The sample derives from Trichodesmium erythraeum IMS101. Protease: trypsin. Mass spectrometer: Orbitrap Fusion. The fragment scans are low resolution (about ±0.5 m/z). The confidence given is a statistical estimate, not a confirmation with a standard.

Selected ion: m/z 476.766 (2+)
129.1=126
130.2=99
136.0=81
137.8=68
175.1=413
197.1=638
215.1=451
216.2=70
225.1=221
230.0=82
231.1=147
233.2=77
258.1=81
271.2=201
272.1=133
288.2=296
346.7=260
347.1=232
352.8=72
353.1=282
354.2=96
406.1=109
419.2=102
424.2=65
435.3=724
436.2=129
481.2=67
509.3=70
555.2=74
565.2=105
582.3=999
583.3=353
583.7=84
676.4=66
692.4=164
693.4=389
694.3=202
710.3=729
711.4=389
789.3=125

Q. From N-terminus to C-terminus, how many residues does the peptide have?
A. 7 residues long.

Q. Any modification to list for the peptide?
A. No, nothing to report.

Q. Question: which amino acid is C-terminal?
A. R, that is, arginine.

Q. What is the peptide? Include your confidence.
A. EIQFFLR (near certain)

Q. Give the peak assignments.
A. y4 at 582.3, y5 at 710.3, y3 at 435.3, a2 at 215.1, y1 at 175.1, y5 isotope at 711.4, y5-NH3 at 693.4, y4 isotope at 583.3, y2 at 288.2, b3-H2O at 353.1, b2-H2O at 225.1, y5-NH3 isotope at 694.3, y2-NH3 at 271.2, y5-H2O at 692.4, y3 isotope at 436.2

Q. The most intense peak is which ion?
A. The peak at m/z 582.3 comes from y4, that is, the last 4 residues (FFLR), charge 1+.

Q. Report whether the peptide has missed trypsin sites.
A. No, none.

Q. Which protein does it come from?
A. Uncharacterized protein (Tery_3953, Q10XP4), residues 102 to 108.